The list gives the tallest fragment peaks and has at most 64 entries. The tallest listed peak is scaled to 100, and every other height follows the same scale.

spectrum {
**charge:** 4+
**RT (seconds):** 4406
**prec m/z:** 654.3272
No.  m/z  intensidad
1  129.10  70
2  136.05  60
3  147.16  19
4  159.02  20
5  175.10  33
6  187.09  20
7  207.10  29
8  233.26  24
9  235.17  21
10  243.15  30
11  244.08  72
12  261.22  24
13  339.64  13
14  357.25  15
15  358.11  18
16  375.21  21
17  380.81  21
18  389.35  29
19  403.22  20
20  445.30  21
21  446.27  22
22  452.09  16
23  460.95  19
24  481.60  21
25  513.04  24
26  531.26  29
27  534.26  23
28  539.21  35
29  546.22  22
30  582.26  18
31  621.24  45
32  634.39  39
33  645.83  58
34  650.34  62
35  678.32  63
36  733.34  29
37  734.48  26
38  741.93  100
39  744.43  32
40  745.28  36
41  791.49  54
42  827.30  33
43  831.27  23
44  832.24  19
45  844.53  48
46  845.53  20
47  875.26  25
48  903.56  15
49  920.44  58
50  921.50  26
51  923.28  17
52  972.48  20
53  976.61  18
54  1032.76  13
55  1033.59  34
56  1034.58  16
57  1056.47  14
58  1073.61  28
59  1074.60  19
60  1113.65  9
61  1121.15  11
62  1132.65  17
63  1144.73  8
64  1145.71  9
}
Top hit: NTHADTHNAYDLEVLEIFKIDR
Match probability: 99%
PTMs: none
Precursor mass error: -1.0 ppm
Matched intensity: 42%
Bonds covered: 14 of 21
Observed mass: 2613.280 Da
Order taken from the database: N1-D5, T6-H7, L12-E13, I20-D21
Interpreted peaks: 136.05 [Imm-Y]; 175.10 [y1]; 339.64 [y5++]; 389.35 [b7++]; 403.22 [y3]; 446.27 [b8++]; 460.95 [y7++]; 481.60 [b9++]; 531.26 [y4]; 539.21 [b5]; 621.24 [b11++]; 678.32 [y5]; 741.93 [b13++]; 745.28 [y12++]; 791.49 [y6]; 827.30 [y13++]; 903.56 [b16-H2O++ or y7-NH3]; 920.44 [y7]; 921.50 [y7 iso1]; 1033.59 [y8]; 1034.58 [y8 iso1]; 1132.65 [y9]

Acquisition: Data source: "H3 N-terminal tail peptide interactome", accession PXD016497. Origin (species): Xenopus laevis. Experimental condition: material: egg extract; extract: biotinylated H3.3 N-terminal tail peptide pull-down, streptavidin beads. Peptides were produced with trypsin as the protease. MS instrument: Orbitrap Fusion | fragmentation: HCD. Fragment m/z values are accurate only to about 0.5.